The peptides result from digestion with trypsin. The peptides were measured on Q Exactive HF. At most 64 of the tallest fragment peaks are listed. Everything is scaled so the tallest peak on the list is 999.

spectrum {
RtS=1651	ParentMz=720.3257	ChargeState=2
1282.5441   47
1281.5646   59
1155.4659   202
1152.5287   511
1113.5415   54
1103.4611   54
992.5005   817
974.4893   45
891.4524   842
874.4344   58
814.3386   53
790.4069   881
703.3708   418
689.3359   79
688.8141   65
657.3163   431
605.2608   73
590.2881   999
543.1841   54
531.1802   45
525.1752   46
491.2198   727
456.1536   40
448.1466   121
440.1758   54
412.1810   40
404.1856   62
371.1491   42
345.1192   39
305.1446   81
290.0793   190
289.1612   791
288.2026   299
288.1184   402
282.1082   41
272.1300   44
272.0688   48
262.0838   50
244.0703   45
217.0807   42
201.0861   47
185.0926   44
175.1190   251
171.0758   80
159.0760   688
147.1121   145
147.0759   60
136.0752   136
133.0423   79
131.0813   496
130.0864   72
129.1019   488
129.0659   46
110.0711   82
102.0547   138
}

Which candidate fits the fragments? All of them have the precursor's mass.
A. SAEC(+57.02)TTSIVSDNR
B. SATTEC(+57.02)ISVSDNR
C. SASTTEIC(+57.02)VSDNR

SAEC(+57.02)TTSIVSDNR, candidate A.

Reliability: confident
Fragment ions: 102.0547 [imm E] | 131.0813 [a2] | 133.0423 [imm C(cam)] | 159.0760 [b2] | 175.1190 [y1] | 201.0861 [int AE] | 262.0838 [int C(+57.02)T] | 272.0688 [int EC(+57.02)-H2O] | 288.1184 [b3] | 289.1612 [y2] | 290.0793 [int EC(+57.02)] | 404.1856 [y3] | 448.1466 [b4] | 491.2198 [y4] | 531.1802 [b5-H2O] | 590.2881 [y5] | 703.3708 [y6] | 790.4069 [y7] | 891.4524 [y8] | 974.4893 [y9-H2O] | 992.5005 [y9] | 1152.5287 [y10] | 1281.5646 [y11]